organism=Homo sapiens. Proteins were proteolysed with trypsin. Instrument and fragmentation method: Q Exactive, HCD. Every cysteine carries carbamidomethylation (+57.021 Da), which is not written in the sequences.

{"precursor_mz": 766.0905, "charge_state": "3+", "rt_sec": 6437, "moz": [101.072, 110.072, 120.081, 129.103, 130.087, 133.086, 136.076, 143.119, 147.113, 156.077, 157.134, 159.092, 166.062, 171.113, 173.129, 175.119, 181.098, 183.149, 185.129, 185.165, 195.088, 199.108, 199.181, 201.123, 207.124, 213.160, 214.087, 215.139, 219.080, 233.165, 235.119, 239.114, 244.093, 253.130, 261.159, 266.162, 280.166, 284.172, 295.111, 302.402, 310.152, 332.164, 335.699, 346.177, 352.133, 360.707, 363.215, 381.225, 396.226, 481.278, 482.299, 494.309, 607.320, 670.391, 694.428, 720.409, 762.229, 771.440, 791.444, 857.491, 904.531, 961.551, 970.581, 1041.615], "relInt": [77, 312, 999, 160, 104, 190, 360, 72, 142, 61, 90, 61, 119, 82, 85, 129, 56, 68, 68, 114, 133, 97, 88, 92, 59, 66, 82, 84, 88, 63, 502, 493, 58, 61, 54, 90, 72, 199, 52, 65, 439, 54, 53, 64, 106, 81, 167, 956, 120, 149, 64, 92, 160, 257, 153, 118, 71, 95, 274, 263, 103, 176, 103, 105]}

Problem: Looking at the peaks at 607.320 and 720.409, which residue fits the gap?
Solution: The step is 113.089; leucine or isoleucine (L/I) has residue mass 113.084 and matches it.

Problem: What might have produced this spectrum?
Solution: THAPTVLALGFM(ox)ALYSLLPHK, near certain, 99%

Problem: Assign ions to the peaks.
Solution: 110.072 is imm H; 120.081 is imm F; 129.103 is y1-H2O; 130.087 is y1-NH3; 136.076 is imm Y; 143.119 is int. LG-CO; 147.113 is y1; 157.134 is int. LA-CO; 171.113 is int. LG; 173.129 is int. TV-CO; 181.098 is int. PT-H2O; 185.129 is int. LA; 185.165 is int. VL-CO; 199.108 is int. PT; 201.123 is int. TV; 207.124 is int. PH-CO; 213.160 is int. VL; 219.080 is int. M(ox)A; 235.119 is int. PH; 239.114 is b2; 266.162 is y2-H2O; 284.172 is y2; 295.111 is int. FM(ox); 310.152 is b3; 332.164 is int. M(ox)AL; 352.133 is int. GFM(ox); 360.707 is b7++; 363.215 is y3-H2O; 381.225 is y3; 396.226 is b8++; 481.278 is b10++; 482.299 is int. PTVLA; 494.309 is y4; 607.320 is b6; 694.428 is y6; 720.409 is b7; 791.444 is b8; 857.491 is y7; 904.531 is b9; 961.551 is b10; 970.581 is y8; 1041.615 is y9

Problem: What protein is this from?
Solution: Dol-P-Man:Man(7)GlcNAc(2)-PP-Dol alpha-1,6-mannosyltransferase (ALG12, Q9BV10), residues 288 to 308.

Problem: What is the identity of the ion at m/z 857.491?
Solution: What appears at m/z 857.491 is y7, namely the last 7 residues (YSLLPHK), charge 1+.